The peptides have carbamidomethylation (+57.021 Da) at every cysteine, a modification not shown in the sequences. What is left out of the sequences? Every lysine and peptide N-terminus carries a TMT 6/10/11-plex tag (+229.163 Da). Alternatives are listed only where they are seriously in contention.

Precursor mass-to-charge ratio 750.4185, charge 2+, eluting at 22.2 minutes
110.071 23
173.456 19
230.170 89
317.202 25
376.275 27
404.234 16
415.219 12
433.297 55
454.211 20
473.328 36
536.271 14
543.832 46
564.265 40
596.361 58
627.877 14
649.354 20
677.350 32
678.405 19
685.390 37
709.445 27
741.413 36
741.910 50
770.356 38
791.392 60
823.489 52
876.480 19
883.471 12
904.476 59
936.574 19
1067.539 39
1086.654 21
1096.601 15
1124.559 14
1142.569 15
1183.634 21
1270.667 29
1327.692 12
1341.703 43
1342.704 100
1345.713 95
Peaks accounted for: 376.275 [y1], 433.297 [y2], 596.361 [y3], 709.445 [y4], 823.489 [y5], 936.574 [y6], 1096.601 [y7], 1183.634 [y8], 317.202 [b1], 404.234 [b2], 564.265 [b3], 677.350 [b4], 791.392 [b5], 904.476 [b6], 1067.539 [b7], 1124.559 [b8], 536.271 [a3], 649.354 [a4], 876.480 [a6], 741.413 [prec-18^2], 741.910 [prec-17^2], 230.170 [intact tag]
Candidates:
1) SSCINLYGK, probability 0.99
Modified residues: only the fixed ones
Formula: C60[13C]8H112N14[15N]2O19S
Mass error: +0.3 ppm
Intensity explained: 57%
Measured neutral mass: 1498.822 Da

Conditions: Species: Homo sapiens. Sample details: material: sperm from semen; clinical group: normal. Digestion protease: trypsin. How were the spectra acquired? On Orbitrap Fusion, using HCD.